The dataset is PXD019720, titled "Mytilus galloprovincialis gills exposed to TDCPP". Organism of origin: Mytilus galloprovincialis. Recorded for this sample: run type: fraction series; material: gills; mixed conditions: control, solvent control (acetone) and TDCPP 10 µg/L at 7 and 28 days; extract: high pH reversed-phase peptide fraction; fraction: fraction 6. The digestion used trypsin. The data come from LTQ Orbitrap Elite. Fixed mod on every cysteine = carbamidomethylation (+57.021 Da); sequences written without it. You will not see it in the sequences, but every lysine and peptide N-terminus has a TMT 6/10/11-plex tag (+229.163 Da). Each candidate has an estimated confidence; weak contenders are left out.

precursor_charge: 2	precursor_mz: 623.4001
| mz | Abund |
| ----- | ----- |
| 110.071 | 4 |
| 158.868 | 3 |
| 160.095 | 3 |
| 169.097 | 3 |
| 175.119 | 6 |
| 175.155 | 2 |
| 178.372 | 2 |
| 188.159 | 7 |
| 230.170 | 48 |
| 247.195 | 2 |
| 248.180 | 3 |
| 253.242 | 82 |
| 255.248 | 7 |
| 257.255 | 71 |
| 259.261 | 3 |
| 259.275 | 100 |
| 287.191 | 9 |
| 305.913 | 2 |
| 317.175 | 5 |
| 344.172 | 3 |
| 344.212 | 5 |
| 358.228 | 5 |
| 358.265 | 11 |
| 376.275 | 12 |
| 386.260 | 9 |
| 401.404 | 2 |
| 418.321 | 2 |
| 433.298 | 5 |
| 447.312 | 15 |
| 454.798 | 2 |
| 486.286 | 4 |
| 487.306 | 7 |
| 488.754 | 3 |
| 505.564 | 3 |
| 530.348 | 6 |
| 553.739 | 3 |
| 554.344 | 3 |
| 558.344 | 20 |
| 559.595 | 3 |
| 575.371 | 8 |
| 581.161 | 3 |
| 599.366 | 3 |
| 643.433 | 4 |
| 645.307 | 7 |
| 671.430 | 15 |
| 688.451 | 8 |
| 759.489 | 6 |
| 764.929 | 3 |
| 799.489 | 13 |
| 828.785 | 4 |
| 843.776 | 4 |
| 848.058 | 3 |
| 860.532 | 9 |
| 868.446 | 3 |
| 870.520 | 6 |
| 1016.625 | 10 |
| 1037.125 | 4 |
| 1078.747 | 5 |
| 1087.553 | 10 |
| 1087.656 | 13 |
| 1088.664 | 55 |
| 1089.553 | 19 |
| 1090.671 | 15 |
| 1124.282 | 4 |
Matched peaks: {"230.170": "intact tag", "287.191": "b1", "358.265": "a2", "376.275": "y1", "386.260": "b2", "447.312": "y2", "487.306": "b3", "530.348": "a4", "558.344": "b4", "575.371": "y3", "643.433": "a5", "671.430": "b5", "688.451": "y4", "759.489": "y5", "799.489": "b6", "860.532": "y6", "870.520": "b7"}
Putative peptide: GVTALQAK (confidence 99%)
PTMs: only the fixed ones | Formula: C50[13C]8H102N12[15N]2O15 | Calculated monoisotopic mass: 1244.7858 Da | Explained intensity: 29% | Bonds covered: 7 of 7 | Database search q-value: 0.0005 | Protein: WW domain-binding protein 11 (MGAL_10B027018, A0A8B6D1K9) | Residues: 286-293 | Protein's organism: Mytilus galloprovincialis | Precursor neutral mass: 1244.786 Da | Order taken from the database: none